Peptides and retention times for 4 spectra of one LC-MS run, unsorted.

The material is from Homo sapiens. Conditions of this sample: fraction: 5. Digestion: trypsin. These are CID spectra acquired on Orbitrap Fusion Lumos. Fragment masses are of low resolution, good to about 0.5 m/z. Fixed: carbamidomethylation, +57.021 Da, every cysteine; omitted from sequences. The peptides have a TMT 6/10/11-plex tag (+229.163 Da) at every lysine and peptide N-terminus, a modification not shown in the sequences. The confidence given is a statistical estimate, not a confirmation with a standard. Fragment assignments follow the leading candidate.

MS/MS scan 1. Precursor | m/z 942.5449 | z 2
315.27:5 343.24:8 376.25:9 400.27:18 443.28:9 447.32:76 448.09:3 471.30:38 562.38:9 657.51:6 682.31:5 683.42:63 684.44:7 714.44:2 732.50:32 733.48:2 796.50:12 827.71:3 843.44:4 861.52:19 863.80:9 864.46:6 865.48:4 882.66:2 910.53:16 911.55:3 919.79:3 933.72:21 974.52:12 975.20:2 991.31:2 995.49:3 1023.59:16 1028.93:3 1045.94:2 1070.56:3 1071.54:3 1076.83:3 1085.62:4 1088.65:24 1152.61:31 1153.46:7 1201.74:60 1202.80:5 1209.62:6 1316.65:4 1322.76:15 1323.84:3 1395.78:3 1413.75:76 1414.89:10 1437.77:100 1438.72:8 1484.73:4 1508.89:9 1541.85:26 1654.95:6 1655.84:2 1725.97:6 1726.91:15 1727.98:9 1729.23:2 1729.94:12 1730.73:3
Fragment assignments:
376.25,y1 +K
447.32,y2 +A
562.38,y3 +D
732.50,y5 +GL
861.52,y6 +E
974.52,y7 +I
1088.65,y8 +N
1201.74,y9 +I
1316.65,y10 +D
1413.75,y11 +P
1484.73,y12 +A
1541.85,y13 +G
343.24,b1 +L
400.27,b2 +G
471.30,b3 +A
683.42,b5 +PD
796.50,b6 +I
910.53,b7 +N
1023.59,b8 +I
1152.61,b9 +E
1209.62,b10 +G
1322.76,b11 +L
1437.77,b12 +D
1508.89,b13 +A
657.51,y4-H2O
714.44,y5-H2O
843.44,y6-H2O
1070.56,y8-H2O
1395.78,y11-H2O
315.27,a1
443.28,a3
933.72,precursor-H2O++
684.44,b5 isotope
733.48,y5 isotope
911.55,b7 isotope
1153.46,b9 isotope
1202.80,y9 isotope
1323.84,b11 isotope
1414.89,y11 isotope
1438.72,b12 isotope
Possible identities:
1. LGAPDINIEGLDAK (prob. 99%)
tR = 108.0 min

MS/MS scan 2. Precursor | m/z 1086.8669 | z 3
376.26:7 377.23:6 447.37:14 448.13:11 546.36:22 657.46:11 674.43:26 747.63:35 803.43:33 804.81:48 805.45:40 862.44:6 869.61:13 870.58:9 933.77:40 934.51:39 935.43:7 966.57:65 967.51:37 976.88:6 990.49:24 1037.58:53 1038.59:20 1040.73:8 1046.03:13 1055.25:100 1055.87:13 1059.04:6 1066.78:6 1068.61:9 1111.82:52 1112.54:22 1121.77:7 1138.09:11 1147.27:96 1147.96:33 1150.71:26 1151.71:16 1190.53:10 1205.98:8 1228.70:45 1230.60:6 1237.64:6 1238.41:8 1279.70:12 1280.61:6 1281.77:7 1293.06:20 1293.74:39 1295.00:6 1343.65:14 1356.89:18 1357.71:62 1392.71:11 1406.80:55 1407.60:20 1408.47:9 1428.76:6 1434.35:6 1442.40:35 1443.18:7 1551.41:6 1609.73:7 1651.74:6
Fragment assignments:
376.26,y1 +K
447.37,y2 +A
546.36,y3 +V
674.43,y4 +Q
803.43,y5 +E
966.57,y6 +Y
1037.58,y7 +A
1150.71,y8 +L
1279.70,y9 +E
1392.71,y10 +I
862.44,b5
1121.77,b8 +AST
1281.77,b9 +C
747.63,b11++ +PD
804.81,b12++ +D
869.61,b13++ +E
933.77,b14++ +E
990.49,b15++ +I
1055.25,b16++ +E
1111.82,b17++ +L
1147.27,b18++ +A
1228.70,b19++ +Y
1293.06,b20++ +E
1356.89,b21++ +Q
1406.80,b22++ +V
1442.40,b23++ +A
657.46,y4-NH3
1046.03,b16-H2O++
1138.09,b18-H2O++
1190.53,y19-NH3++ or y19-H2O++
967.51,y6 isotope
1038.59,y7 isotope
1151.71,y8 isotope
1280.61,y9 isotope
Possible identities:
1. AREEFASTCPDDEEIELAYEQVAK (prob. 99%)
tR = 101.3 min

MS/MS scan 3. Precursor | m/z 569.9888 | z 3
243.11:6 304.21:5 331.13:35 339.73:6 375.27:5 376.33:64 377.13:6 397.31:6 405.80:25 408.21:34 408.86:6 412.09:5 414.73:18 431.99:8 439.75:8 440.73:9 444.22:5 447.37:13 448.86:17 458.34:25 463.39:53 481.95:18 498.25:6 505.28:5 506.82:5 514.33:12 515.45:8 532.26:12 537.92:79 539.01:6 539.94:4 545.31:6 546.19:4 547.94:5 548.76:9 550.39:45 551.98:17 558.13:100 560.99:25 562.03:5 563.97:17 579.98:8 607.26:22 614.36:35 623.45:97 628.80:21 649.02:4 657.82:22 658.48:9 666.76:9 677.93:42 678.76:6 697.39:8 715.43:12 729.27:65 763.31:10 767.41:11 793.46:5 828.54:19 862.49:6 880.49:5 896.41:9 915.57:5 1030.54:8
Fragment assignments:
376.33,y1 +K
463.39,y2 +S
550.39,y3 +S
339.73,y4++ +Q
793.46,y5 +D
397.31,y5++
880.49,y6 +S
440.73,y6++
547.94,y8++ +TL
614.36,b4
715.43,b5 +T
828.54,b6 +L
414.73,b6++
915.57,b7 +S
458.34,b7++
1030.54,b8 +D
579.98,b9++ +Q
623.45,b10++ +S
666.76,b11++ +S
862.49,y6-H2O
431.99,y6-H2O++
697.39,b5-H2O
405.80,b6-H2O++
506.82,b8-H2O++
Possible identities:
1. SSPLTLSDQSSK (prob. 99%)
tR = 57.8 min

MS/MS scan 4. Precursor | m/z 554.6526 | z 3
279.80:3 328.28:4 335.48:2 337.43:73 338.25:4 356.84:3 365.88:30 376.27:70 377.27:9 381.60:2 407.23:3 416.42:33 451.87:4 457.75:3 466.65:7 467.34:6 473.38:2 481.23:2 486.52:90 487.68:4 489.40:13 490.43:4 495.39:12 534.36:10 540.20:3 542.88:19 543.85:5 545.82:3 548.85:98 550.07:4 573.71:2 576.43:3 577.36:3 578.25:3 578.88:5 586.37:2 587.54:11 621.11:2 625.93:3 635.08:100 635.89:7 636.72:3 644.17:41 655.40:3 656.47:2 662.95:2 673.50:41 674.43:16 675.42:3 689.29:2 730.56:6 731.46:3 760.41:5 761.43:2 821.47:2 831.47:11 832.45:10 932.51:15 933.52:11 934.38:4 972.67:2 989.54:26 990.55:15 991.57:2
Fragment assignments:
376.27,y1 +K
489.40,y2 +I
576.43,y3 +S
673.50,y4 +P
337.43,y4++
730.56,y5 +G
365.88,y5++
451.87,y7++ +AT
760.41,b4
932.51,b6 +AT
989.54,b7 +G
495.39,b7++
587.54,b9++ +PS
644.17,b10++ +I
486.52,b7-H2O++
635.08,b10-H2O++
416.42,y6++ or b5++
831.47,b5 or y6
548.85,precursor-H2O+++
377.27,y1 isotope
490.43,y2 isotope
674.43,y4 isotope
731.46,y5 isotope
761.43,b4 isotope
933.52,b6 isotope
990.55,b7 isotope
Possible identities:
1. WLCAATGPSIK (prob. 99%)
tR = 91.6 min